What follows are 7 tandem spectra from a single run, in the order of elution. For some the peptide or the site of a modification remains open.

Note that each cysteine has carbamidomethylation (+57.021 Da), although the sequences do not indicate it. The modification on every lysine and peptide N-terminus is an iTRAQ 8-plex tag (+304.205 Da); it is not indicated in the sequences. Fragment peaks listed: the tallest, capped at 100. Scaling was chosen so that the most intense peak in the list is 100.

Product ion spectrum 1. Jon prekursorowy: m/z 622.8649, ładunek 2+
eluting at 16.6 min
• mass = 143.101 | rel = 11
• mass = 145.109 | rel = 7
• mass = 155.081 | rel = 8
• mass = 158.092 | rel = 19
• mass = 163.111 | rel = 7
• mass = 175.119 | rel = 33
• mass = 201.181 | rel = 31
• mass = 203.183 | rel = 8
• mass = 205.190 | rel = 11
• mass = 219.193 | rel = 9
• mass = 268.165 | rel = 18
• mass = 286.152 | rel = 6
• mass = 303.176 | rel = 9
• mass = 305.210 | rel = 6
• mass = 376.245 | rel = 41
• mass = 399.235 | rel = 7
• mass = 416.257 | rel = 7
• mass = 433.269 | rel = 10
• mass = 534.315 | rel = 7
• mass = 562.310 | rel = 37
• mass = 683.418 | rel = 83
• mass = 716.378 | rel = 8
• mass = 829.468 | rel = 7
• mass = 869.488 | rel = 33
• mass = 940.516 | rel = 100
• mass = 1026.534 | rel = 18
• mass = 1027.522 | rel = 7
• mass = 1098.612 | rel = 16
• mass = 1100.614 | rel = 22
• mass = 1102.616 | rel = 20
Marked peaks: 175.119 y(1) | 303.176 y(3) | 416.257 y(4) | 683.418 y(7) | 869.488 y(9) | 376.245 b(1) | 433.269 b(2) | 562.310 b(3) | 716.378 b(5) | 829.468 b(6) | 158.092 y(1)-NH3 | 286.152 y(3)-NH3 | 399.235 y(4)-NH3 | 534.315 a(3) | 155.081 int. PG | 268.165 int. PGL | 305.210 intact tag
Plausible peptides:
1) AGEPGLLGAR (95%)

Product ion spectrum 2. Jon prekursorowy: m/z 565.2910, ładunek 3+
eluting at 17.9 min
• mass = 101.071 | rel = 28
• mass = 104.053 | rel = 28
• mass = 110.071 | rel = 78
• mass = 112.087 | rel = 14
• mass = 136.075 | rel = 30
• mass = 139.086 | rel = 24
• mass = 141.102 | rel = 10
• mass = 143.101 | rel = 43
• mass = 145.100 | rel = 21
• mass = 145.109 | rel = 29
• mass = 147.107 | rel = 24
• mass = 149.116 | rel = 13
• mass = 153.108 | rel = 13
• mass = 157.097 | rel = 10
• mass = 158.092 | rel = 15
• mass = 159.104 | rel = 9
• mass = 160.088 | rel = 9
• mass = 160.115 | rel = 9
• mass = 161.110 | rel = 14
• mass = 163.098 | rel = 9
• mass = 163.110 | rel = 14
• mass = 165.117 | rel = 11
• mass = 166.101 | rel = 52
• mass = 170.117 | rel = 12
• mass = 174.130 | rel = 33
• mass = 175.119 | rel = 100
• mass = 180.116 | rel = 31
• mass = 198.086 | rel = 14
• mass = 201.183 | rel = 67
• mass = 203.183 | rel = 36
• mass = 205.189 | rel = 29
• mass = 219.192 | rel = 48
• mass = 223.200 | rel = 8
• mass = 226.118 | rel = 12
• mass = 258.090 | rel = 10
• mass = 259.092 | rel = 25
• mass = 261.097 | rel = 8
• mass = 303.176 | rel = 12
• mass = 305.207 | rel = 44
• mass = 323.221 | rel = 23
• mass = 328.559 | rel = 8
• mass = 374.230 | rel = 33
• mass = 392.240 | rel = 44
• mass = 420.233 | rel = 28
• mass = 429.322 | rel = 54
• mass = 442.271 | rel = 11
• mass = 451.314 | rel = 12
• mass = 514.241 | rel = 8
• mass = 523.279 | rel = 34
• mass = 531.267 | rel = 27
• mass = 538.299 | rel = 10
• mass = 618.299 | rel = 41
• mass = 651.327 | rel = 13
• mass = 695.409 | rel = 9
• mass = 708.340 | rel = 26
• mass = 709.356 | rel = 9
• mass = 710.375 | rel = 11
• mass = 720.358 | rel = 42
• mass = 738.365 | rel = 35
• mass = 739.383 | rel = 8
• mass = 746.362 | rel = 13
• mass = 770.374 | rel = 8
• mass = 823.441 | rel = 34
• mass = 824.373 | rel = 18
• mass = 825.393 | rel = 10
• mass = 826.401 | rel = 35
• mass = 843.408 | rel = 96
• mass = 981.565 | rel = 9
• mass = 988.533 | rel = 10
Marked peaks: 175.119 y(1) | 531.267 y(4) | 618.299 y(5) | 746.362 y(6) | 843.408 y(7) | 392.240 b(1) | 523.279 b(2) | 651.327 b(3) | 738.365 b(4) | 158.092 y(1)-NH3 | 514.241 y(4)-NH3 | 825.393 y(7)-H2O | 826.401 y(7)-NH3 | 720.358 b(4)-H2O | 710.375 a(4) | 101.071 immonium Q | 104.053 immonium M | 112.087 immonium R-NH3
Plausible peptides:
1) SMQSLPQSPCVR (98%)

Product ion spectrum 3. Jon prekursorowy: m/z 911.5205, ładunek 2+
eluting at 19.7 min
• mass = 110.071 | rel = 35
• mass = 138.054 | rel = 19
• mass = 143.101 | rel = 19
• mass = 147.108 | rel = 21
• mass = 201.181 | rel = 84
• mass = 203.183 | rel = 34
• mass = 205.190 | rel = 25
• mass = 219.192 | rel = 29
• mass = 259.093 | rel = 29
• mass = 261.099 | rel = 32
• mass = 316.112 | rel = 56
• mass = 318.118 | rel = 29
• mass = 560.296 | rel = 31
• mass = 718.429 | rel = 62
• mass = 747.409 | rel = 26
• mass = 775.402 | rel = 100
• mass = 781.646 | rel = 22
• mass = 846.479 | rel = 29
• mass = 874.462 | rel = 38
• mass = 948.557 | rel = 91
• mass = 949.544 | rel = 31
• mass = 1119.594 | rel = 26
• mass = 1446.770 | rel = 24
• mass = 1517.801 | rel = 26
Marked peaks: -
Plausible peptides: no peptide assigned

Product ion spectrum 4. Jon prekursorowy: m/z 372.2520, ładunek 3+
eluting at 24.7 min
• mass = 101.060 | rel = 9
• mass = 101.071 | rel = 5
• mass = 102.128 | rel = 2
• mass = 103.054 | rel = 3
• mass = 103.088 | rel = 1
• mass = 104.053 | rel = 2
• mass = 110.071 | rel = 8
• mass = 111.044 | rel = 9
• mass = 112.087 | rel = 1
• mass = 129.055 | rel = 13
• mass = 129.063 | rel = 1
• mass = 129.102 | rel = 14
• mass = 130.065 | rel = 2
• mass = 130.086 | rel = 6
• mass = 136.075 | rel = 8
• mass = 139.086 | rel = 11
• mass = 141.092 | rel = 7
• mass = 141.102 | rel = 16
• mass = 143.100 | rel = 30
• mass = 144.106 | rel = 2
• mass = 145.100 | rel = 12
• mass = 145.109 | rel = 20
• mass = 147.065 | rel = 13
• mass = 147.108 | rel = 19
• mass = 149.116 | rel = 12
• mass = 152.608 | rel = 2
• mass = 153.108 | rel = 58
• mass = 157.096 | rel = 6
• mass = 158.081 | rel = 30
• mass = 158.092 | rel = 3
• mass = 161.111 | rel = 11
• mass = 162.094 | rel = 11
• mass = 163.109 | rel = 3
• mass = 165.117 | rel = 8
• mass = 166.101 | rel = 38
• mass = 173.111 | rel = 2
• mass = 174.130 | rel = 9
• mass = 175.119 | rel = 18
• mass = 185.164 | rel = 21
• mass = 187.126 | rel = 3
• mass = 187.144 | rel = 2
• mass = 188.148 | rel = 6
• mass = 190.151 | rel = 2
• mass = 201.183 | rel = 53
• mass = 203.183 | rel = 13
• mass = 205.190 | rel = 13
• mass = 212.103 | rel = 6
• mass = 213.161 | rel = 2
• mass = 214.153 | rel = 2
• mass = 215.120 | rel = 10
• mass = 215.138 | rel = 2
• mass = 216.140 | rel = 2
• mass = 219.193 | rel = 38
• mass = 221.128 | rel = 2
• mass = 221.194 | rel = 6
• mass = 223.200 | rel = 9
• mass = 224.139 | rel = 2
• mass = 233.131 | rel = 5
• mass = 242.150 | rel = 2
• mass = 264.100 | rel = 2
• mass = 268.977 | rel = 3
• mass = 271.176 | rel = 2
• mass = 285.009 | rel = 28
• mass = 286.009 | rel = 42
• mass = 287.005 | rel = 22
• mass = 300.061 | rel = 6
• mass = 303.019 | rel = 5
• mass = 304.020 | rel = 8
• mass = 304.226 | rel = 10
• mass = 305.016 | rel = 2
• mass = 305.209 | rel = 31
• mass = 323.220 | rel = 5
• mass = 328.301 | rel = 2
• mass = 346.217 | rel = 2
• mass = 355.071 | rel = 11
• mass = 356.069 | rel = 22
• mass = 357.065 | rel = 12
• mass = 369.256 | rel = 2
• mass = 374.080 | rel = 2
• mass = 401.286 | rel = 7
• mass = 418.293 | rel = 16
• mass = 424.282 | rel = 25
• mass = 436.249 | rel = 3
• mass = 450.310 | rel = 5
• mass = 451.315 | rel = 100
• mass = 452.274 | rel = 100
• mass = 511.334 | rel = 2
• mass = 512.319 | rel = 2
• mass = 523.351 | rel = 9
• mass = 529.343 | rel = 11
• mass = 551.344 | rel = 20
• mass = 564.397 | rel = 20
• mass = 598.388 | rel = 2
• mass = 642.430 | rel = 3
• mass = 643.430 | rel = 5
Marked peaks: -
Plausible peptides: none found

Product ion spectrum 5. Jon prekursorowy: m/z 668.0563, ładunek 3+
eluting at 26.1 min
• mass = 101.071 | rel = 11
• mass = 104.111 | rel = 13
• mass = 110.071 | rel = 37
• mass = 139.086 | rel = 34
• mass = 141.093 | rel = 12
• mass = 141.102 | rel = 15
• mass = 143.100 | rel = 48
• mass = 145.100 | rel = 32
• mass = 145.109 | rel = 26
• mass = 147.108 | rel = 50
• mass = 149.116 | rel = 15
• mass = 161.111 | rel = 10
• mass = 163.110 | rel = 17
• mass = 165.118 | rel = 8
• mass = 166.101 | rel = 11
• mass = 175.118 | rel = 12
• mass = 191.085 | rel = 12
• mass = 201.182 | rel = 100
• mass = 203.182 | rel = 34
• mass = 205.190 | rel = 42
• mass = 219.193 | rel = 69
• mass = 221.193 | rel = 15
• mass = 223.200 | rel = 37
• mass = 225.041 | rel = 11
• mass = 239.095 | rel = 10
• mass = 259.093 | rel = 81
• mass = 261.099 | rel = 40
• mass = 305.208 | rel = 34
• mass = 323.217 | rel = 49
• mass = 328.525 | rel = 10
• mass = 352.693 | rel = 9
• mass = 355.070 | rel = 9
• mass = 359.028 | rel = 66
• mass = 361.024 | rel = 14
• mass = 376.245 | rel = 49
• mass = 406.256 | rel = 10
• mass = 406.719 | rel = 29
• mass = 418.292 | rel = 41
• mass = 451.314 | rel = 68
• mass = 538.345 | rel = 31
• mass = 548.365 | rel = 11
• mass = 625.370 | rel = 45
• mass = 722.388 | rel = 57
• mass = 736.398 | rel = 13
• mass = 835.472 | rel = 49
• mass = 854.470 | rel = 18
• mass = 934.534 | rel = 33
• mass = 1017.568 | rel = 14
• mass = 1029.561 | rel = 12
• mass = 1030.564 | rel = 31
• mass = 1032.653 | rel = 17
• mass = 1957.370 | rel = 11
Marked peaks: 451.314 y(1) | 538.345 y(2) | 625.370 y(3) | 854.470 y(5) | 406.256 b(1) | 722.388 b(5) | 835.472 b(6) | 934.534 b(7) | 736.398 y(4)-NH3 | 1017.568 b(8)-H2O | 101.071 immonium Q | 305.208 intact tag
Plausible peptides:
1) TATSGIVTLTQSSK (95%)

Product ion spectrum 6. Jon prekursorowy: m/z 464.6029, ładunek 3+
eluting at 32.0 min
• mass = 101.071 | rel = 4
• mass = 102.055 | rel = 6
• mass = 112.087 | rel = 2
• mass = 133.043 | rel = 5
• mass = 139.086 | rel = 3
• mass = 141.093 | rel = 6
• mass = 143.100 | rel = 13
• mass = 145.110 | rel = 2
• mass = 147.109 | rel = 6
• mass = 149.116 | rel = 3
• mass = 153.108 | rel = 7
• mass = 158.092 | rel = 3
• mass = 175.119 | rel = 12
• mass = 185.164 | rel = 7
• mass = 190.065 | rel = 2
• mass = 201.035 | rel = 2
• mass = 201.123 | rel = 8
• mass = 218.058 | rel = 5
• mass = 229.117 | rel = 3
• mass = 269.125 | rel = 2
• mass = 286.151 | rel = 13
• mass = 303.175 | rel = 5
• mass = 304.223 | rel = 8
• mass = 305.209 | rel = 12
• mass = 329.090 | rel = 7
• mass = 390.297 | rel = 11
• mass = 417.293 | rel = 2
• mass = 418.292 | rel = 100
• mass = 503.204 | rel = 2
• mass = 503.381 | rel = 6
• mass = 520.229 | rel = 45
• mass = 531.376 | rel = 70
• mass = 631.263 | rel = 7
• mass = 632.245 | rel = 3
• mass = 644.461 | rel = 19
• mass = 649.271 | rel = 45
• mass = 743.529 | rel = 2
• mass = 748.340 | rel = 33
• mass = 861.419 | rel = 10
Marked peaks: 175.119 y(1) | 303.175 y(2) | 520.229 y(4) | 649.271 y(5) | 748.340 y(6) | 861.419 y(7) | 418.292 b(1) | 531.376 b(2) | 644.461 b(3) | 743.529 b(4) | 158.092 y(1)-NH3 | 286.151 y(2)-NH3 | 503.204 y(4)-NH3 | 631.263 y(5)-H2O | 632.245 y(5)-NH3 | 390.297 a(1) | 503.381 a(2) | 190.065 int. GC-CO | 201.123 int. VE-CO | 218.058 int. GC | 229.117 int. VE | 101.071 immonium Q | 102.055 immonium E | 112.087 immonium R-NH3 | 133.043 immonium C(cam) | 305.209 intact tag
Plausible peptides:
1) LIIVEGCQR (95%)

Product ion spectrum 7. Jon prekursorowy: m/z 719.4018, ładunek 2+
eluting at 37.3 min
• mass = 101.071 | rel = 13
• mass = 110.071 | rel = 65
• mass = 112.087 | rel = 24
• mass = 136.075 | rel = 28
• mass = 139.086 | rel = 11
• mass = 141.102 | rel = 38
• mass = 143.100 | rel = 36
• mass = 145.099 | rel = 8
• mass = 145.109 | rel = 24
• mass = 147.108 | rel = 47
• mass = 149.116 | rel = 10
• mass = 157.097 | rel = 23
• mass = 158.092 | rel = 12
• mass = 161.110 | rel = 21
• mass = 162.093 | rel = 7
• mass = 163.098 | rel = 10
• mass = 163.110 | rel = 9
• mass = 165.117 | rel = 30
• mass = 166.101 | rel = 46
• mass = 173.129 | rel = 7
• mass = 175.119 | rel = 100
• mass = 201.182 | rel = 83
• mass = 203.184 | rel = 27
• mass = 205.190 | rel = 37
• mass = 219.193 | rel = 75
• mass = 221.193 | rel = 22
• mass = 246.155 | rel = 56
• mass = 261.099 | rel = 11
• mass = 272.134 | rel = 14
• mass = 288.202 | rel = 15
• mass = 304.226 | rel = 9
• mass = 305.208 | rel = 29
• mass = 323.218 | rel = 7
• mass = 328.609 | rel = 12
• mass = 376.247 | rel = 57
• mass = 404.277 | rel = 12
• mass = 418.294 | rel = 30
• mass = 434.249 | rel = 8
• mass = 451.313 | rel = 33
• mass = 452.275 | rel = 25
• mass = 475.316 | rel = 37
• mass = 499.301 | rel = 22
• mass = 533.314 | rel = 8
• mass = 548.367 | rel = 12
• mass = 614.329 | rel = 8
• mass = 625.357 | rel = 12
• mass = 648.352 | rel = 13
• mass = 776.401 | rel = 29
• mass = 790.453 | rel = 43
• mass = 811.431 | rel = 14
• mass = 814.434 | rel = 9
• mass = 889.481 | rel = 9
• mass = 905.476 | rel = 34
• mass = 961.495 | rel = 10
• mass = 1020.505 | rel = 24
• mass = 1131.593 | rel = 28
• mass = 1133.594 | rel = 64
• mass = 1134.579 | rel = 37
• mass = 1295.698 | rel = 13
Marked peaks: 175.119 y(1) | 790.453 y(6) | 905.476 y(7) | 1020.505 y(8) | 418.294 b(1) | 533.314 b(2) | 648.352 b(3) | 776.401 b(4) | 889.481 b(5) | 158.092 y(1)-NH3 | 272.134 y(2)-NH3 | 101.071 immonium Q | 112.087 immonium R-NH3 | 305.208 intact tag
Plausible peptides:
1) LDDQIFLNR (80%)

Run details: enzyme=trypsin. The instrument was Q Exactive.